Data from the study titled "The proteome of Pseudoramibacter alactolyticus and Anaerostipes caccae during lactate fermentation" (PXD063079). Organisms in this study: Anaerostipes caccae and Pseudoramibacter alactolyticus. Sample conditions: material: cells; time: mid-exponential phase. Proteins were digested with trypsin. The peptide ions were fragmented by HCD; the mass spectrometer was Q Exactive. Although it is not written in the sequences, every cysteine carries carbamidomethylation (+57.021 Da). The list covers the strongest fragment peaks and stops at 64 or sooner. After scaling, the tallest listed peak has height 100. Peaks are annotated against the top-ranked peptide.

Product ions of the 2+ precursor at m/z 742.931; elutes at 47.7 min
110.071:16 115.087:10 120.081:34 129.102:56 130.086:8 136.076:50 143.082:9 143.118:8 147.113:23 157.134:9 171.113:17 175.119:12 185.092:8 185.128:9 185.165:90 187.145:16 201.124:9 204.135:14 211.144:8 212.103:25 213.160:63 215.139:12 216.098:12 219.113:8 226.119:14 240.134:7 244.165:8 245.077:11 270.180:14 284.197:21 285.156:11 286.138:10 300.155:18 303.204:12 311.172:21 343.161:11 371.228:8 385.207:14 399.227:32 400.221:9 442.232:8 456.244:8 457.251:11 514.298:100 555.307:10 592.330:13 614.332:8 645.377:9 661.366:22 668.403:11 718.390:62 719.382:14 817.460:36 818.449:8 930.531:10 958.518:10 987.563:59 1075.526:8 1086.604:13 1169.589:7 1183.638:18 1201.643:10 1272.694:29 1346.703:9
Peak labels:
ion	m/z
y5	514.30
a2	185.17
b2	213.16
y7	718.39
y10	987.56
y1-H2O	129.10
y8	817.46
immonium F	120.08
b4	399.23
y13	1272.69
int(PN)	212.10
y1	147.11
y6	661.37
b3	284.20
int(PNV)	311.17
y12-H2O	1183.64
int(IAD)	300.16
int(GL)	171.11
int(DVGL)	385.21
y2	204.14
int(VGL)	270.18
y12-H2O^2+	592.33
y3	303.20
b7	668.40
int(ADVG)	343.16
int(ADV)	286.14
y12	1201.64
y9	930.53
b6	555.31
int(IA-CO)	157.13
y4-NH3	400.22
int(IA)	185.13
a4	371.23
y1-NH3	130.09
int(GL-CO)	143.12
Best match: VIADVGLVGFPNVGK
Estimated confidence: confident
Molecular formula: C69H113N17O19
Calculated mass: 1483.8399 Da
Protein match: GTPase Obg (obg, B0MCC7)
Location: 157-171
Species: Anaerostipes caccae
Observed mass: 1483.847 Da